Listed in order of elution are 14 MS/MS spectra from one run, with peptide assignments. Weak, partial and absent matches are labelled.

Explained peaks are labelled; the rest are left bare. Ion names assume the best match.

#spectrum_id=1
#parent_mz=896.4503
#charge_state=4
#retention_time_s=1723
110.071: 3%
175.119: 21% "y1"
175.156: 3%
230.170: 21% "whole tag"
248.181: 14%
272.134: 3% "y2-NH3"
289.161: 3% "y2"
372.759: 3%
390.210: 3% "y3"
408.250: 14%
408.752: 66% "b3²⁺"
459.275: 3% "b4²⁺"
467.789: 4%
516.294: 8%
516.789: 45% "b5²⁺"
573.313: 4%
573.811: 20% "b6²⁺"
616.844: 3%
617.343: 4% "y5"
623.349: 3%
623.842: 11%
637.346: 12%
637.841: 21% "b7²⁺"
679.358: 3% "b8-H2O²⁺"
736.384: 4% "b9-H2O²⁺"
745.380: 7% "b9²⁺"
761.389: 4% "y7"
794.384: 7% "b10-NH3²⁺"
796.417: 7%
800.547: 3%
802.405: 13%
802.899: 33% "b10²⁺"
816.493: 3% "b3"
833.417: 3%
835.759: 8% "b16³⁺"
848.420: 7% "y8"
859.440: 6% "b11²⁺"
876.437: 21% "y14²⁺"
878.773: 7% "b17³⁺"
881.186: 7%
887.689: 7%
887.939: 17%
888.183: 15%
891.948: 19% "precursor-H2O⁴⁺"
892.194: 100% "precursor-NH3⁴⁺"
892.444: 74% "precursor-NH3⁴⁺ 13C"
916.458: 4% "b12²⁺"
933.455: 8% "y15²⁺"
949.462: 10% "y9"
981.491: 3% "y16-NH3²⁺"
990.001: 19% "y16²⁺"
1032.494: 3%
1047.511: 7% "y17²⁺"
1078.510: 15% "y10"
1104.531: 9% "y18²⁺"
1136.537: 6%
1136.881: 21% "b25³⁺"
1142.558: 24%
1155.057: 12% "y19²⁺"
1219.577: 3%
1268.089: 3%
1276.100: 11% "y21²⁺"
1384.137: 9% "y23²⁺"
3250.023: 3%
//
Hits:
* [TMT6plex]-K[TMT6plex]NDTN[Deamidated]NQTNDLNSNK[TMT6plex]DETSGSQVTNR - leaning, 75%
* [TMT6plex]-K[TMT6plex]NDTNNQ[Deamidated]TNDLNSNK[TMT6plex]DETSGSQVTNR - doubtful, 15%
* [TMT6plex]-K[TMT6plex]NDTNN[Deamidated]QTNDLNSNK[TMT6plex]DETSGSQVTNR - doubtful, 10%
The doubt is over which residue is modified.

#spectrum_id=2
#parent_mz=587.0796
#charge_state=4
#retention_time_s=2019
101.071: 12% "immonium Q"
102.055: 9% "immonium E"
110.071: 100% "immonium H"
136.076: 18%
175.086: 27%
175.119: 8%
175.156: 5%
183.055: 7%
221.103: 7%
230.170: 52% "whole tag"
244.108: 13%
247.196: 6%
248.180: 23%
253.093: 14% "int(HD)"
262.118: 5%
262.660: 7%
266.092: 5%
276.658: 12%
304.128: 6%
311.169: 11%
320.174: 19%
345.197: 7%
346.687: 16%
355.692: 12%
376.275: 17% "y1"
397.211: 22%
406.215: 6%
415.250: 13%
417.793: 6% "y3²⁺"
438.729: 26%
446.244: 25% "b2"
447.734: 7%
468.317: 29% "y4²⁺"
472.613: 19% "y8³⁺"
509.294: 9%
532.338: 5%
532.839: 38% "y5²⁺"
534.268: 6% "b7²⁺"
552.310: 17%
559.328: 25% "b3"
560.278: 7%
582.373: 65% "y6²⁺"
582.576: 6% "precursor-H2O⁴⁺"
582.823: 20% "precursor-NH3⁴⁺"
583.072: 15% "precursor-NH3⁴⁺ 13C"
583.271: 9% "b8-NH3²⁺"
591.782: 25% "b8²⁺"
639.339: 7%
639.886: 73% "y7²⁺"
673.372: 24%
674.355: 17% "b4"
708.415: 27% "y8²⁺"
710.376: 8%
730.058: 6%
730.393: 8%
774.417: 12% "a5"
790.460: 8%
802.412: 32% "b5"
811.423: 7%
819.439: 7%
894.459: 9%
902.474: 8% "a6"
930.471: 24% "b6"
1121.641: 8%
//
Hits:
* [TMT6plex]-SELN[Deamidated]QQHDVETTK[TMT6plex]K[TMT6plex] - tentative, 50%
* [TMT6plex]-SELNQ[Deamidated]QHDVETTK[TMT6plex]K[TMT6plex] - tentative, 45%
The doubt is over which residue is modified.

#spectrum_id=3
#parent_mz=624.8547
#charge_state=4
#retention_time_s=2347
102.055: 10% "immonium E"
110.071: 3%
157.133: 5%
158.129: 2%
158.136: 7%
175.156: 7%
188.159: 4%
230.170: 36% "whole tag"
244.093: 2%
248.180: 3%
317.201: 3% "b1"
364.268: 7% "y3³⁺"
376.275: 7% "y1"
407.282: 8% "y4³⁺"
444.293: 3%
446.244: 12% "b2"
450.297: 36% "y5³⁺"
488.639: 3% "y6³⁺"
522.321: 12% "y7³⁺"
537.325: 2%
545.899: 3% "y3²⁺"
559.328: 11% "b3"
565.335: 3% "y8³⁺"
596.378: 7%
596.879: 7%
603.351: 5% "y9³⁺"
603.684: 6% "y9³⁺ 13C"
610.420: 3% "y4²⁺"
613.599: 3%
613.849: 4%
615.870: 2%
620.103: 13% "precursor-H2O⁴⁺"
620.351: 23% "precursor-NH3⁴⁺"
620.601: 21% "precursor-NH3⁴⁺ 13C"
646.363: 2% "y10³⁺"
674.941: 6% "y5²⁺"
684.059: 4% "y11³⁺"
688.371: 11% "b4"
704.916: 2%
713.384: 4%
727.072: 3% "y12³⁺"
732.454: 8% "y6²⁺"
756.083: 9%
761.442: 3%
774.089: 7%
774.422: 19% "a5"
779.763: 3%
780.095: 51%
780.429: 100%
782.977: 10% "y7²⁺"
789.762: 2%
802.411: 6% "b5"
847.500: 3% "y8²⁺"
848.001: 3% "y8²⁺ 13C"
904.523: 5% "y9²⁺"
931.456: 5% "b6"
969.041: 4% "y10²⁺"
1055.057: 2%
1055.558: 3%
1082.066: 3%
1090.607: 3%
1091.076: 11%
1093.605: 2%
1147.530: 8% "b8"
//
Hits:
* [TMT6plex]-SELENETDEEK[TMT6plex]K[TMT6plex]K[TMT6plex] via the M+1 peak - confident, 99%

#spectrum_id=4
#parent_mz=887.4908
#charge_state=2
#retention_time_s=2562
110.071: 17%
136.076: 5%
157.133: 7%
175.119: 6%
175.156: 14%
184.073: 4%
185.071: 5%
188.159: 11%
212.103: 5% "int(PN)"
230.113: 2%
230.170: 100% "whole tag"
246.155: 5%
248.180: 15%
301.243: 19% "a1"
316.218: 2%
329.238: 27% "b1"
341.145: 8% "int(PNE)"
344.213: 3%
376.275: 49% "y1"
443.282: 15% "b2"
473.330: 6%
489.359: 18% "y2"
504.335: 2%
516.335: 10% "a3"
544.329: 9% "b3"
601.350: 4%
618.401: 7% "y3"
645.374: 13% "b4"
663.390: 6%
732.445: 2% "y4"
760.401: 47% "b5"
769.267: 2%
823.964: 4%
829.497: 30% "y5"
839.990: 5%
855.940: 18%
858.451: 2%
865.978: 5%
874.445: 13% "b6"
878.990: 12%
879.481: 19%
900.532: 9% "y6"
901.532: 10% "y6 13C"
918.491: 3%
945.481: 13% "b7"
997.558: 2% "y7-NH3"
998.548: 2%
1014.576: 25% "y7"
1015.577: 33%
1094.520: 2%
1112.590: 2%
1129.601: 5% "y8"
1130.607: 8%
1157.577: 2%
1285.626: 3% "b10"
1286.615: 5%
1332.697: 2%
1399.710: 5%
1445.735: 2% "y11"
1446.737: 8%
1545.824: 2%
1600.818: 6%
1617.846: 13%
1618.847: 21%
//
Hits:
* [TMT6plex]-VNTTN[Deamidated]NAPNEIK[TMT6plex] - confident, 99%

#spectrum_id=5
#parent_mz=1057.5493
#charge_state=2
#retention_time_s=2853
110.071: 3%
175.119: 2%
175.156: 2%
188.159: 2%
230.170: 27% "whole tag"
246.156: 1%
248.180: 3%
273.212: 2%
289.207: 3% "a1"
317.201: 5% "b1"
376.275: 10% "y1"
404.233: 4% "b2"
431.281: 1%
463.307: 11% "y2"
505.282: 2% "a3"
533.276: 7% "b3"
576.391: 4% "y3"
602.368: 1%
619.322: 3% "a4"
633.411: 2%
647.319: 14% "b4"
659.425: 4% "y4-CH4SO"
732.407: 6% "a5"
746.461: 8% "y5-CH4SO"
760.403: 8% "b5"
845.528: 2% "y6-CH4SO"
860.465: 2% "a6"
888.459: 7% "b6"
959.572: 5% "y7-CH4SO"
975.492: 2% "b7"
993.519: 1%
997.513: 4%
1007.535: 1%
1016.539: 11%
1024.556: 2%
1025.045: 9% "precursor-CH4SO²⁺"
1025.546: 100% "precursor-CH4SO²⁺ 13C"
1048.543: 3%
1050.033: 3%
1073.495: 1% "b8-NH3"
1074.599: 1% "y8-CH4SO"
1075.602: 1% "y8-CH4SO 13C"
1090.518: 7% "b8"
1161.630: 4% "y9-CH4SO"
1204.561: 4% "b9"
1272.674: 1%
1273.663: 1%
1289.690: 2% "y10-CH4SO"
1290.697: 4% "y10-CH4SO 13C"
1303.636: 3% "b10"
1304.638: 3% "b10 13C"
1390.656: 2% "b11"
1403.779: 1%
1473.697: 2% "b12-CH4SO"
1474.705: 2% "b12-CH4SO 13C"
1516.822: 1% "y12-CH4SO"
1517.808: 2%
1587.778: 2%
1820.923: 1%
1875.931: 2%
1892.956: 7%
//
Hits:
* [TMT6plex]-SSENIQSN[Deamidated]NVSM[Oxidation]ISK[TMT6plex] via the M+1 peak - leaning, 75%
* [TMT6plex]-SSENIQSNN[Deamidated]VSM[Oxidation]ISK[TMT6plex] via the M+1 peak - doubtful, 15%

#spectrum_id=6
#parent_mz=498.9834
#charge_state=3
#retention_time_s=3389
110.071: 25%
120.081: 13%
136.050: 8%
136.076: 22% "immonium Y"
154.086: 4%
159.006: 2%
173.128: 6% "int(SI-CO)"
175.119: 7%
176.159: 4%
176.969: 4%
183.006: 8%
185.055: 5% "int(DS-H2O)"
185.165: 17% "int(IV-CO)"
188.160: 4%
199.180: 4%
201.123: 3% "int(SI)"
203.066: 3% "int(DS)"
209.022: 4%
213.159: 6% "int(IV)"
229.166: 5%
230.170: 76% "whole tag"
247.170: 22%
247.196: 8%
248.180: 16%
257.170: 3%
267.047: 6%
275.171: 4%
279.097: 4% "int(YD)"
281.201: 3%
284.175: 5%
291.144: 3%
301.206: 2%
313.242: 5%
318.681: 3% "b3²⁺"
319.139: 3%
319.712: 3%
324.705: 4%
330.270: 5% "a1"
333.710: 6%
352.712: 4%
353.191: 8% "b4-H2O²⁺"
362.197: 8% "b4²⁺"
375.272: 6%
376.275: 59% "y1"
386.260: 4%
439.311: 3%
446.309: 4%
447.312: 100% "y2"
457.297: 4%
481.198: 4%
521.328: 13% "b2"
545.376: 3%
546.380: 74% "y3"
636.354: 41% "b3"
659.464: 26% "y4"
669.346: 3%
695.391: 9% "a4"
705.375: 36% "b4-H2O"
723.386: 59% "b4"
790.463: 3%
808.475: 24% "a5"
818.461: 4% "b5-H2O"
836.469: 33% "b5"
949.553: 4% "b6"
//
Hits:
* K[TMT6plex]YDSIIVAK[TMT6plex] - fairly confident, 95%

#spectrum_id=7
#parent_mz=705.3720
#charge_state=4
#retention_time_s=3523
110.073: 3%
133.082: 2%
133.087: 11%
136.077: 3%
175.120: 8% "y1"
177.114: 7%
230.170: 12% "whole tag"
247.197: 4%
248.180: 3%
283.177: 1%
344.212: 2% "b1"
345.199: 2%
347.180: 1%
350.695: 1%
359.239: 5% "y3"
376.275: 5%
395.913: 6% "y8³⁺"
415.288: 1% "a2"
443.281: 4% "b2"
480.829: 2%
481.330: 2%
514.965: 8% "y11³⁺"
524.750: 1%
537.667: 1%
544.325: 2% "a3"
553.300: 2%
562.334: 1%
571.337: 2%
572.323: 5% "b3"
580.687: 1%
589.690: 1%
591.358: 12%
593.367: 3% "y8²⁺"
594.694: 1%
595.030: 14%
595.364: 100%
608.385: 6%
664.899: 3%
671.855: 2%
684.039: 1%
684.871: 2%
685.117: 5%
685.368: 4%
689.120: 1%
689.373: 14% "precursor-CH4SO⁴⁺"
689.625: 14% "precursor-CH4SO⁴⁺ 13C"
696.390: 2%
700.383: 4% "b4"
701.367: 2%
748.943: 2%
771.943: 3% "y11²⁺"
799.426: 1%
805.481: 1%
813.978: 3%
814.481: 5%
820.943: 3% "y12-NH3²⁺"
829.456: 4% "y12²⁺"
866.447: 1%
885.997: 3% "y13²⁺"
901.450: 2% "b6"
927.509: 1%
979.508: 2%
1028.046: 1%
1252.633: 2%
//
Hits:
* [TMT6plex]-NVQ[Deamidated]QSNM[Oxidation]LDLEDTK[TMT6plex]RPDALR - leaning, 70%
* [TMT6plex]-NVQQ[Deamidated]SNM[Oxidation]LDLEDTK[TMT6plex]RPDALR - doubtful, 25%
The doubt is over which residue is modified.

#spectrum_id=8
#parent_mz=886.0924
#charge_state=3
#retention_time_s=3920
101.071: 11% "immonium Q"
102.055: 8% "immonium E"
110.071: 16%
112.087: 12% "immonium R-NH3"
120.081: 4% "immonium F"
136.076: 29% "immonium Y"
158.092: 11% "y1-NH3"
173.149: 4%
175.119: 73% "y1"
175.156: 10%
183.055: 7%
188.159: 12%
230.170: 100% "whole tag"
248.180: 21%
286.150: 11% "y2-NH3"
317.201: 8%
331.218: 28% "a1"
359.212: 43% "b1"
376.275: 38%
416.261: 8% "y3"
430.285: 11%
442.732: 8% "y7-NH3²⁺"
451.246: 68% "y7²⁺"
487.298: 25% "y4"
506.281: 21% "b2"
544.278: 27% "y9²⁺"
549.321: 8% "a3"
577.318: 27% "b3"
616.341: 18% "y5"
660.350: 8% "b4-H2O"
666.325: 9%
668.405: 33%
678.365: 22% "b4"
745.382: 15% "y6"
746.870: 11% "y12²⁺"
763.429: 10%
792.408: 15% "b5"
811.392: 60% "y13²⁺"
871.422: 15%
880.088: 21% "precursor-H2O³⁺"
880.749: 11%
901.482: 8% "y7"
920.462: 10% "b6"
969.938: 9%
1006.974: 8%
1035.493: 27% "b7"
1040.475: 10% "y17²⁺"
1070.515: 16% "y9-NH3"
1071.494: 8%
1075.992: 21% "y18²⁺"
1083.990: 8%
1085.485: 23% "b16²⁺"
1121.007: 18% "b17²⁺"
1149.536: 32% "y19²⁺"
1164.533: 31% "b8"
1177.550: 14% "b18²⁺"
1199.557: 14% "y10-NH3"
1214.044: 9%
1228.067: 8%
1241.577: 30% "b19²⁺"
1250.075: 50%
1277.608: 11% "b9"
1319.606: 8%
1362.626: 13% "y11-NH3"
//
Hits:
* [TMT6plex]-EFATNQDELYEADRQ[Deamidated]EALQR - confident, 99%

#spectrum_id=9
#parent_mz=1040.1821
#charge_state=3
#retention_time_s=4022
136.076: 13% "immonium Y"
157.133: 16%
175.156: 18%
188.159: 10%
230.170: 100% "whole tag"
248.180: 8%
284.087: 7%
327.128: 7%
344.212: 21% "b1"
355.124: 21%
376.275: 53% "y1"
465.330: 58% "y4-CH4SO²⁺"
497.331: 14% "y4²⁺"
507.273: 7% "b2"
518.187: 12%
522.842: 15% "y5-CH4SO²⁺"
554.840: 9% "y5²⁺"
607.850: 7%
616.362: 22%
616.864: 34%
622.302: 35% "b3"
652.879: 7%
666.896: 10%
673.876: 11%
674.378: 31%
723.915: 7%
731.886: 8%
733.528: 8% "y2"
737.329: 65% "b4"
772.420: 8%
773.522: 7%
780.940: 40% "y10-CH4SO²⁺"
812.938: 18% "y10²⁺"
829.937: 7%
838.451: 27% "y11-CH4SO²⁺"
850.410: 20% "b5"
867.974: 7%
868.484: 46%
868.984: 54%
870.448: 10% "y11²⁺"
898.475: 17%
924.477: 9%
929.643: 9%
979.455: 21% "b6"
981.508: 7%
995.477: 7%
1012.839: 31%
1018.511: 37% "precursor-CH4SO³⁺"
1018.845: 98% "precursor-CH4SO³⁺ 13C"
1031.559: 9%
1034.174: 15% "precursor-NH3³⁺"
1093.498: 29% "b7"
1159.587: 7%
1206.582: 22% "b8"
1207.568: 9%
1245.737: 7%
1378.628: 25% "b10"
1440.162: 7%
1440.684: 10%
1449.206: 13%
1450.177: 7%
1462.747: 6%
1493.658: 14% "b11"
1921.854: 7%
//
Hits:
* [TMT6plex]-NYDDIENLGDN[Deamidated]NNSSNDM[Oxidation]LK[TMT6plex]K[TMT6plex] via the M+1 peak - fairly confident, 85%
* none of these - doubtful, 15%

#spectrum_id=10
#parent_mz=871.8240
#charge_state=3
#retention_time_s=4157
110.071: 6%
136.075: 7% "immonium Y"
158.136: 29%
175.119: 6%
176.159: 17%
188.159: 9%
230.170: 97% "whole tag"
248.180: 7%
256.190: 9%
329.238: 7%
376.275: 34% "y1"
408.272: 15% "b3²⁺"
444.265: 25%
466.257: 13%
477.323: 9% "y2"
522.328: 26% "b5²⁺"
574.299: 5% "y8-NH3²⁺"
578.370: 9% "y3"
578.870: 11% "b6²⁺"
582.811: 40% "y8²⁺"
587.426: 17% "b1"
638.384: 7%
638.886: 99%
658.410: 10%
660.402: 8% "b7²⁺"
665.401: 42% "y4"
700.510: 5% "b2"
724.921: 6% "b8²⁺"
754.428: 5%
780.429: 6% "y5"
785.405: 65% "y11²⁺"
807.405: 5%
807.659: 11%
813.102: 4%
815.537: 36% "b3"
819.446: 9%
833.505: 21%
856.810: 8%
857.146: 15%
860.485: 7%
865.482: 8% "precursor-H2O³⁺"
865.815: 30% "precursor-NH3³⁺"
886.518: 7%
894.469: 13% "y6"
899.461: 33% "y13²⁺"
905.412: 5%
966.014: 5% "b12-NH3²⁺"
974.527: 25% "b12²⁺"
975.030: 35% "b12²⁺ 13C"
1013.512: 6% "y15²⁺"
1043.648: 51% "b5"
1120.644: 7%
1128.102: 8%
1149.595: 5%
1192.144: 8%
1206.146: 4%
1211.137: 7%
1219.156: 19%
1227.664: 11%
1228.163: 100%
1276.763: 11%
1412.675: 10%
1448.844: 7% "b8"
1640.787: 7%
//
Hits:
* [TMT6plex]-K[TMT6plex]LDLDLYENRNDSTTK[TMT6plex] via the M+1 peak - confident, 99%

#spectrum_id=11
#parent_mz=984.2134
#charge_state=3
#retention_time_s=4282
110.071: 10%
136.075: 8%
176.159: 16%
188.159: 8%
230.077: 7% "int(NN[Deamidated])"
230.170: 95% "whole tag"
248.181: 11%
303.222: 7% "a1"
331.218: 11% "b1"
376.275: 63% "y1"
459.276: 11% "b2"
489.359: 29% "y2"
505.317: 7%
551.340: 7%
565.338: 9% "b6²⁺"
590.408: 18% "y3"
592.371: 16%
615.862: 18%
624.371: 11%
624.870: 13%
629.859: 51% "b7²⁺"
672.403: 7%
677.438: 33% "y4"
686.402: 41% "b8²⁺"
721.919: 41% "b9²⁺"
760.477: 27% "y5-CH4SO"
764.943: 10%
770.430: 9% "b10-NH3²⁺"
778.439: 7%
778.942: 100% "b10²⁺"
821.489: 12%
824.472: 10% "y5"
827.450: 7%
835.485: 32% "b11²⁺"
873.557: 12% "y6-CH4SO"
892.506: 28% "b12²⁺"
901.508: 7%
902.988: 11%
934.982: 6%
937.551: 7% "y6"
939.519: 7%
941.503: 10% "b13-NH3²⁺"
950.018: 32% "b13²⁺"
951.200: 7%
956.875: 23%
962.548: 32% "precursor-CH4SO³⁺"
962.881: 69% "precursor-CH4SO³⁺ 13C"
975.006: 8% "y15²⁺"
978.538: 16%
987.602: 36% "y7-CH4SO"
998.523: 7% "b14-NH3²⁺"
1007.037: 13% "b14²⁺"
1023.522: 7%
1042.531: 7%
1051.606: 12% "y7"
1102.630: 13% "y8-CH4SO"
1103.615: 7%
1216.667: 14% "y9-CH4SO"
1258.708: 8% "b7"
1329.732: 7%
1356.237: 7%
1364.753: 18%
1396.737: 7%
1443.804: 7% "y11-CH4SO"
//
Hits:
* [TMT6plex]-TQANK[TMT6plex]QELANINN[Deamidated]NLM[Oxidation]STLK[TMT6plex] via the M+1 peak - fairly confident, 90%

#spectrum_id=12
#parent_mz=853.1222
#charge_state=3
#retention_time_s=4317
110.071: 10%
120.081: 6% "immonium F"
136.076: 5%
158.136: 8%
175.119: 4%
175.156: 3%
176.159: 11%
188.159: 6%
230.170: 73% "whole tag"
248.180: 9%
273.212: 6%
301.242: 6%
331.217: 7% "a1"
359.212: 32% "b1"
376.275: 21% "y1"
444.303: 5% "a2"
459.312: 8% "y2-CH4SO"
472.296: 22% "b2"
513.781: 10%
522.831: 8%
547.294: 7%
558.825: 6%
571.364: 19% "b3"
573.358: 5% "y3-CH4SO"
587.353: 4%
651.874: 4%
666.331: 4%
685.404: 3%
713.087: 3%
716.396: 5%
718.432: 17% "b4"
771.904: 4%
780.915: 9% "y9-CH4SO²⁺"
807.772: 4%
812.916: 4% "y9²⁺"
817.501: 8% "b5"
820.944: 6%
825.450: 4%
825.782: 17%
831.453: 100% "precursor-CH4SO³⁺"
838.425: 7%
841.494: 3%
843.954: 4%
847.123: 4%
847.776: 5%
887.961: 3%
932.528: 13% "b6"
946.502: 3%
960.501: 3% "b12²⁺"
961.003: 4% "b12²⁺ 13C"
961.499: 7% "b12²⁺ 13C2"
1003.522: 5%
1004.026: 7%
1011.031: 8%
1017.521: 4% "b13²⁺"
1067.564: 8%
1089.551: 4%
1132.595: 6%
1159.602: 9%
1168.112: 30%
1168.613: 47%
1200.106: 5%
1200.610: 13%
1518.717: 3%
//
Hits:
* [TMT6plex]-EIVFVDEEEENK[TMT6plex]NM[Oxidation]K[TMT6plex] via the M+1 peak - confident, 99%

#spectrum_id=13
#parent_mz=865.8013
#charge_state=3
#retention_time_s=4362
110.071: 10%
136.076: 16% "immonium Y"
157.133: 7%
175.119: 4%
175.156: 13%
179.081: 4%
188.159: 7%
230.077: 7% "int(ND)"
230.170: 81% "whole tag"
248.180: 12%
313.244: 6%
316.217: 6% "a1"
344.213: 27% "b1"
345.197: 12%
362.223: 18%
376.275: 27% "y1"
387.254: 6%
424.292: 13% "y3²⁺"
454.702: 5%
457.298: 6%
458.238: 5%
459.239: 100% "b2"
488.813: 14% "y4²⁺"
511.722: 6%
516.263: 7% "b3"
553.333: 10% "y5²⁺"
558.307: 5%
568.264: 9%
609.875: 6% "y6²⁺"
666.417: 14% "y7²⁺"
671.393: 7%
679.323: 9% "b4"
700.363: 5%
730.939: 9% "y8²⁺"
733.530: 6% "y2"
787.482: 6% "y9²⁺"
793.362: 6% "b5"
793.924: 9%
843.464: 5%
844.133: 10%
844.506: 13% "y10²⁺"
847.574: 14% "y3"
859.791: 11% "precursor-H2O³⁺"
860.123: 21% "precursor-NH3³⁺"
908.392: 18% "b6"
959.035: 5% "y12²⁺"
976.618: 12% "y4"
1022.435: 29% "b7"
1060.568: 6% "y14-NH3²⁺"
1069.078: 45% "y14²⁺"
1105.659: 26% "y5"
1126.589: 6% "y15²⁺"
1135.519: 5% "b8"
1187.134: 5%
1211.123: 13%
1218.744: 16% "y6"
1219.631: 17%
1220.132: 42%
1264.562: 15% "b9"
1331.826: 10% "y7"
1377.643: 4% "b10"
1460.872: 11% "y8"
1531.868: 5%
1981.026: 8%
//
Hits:
* [TMT6plex]-NN[Deamidated]GYNDNIELIEENK[TMT6plex]K[TMT6plex] - fairly confident, 95%

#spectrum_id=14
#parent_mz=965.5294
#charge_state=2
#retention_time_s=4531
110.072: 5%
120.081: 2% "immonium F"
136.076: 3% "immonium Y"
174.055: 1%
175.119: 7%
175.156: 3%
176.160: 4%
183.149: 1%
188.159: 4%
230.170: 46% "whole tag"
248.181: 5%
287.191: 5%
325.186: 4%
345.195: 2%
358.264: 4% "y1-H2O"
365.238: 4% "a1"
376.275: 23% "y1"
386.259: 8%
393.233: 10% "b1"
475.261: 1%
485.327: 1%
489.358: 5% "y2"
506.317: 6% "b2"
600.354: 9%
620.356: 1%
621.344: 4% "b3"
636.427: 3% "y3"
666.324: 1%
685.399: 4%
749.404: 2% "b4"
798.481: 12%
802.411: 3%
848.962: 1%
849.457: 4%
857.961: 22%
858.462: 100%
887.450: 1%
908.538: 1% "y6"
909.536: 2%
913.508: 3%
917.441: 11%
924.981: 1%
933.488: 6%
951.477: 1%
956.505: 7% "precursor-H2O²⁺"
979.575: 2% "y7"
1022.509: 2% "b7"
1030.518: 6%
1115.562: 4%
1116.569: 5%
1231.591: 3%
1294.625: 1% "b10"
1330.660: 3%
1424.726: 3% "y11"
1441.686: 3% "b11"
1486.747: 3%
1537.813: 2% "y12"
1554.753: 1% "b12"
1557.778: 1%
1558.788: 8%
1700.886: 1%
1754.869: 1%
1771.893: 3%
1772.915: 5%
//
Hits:
* [TMT6plex]-YLN[Deamidated]QSN[Deamidated]AGSQFIK[TMT6plex] - tentative, 60%
* [TMT6plex]-YLNQ[Deamidated]SN[Deamidated]AGSQFIK[TMT6plex] - doubtful, 30%
* none of these - doubtful, 10%
The doubt is over which residue is modified.

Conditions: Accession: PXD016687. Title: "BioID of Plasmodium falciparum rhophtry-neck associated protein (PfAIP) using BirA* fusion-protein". Source organism: Plasmodium falciparum. Protein cleavage by trypsin.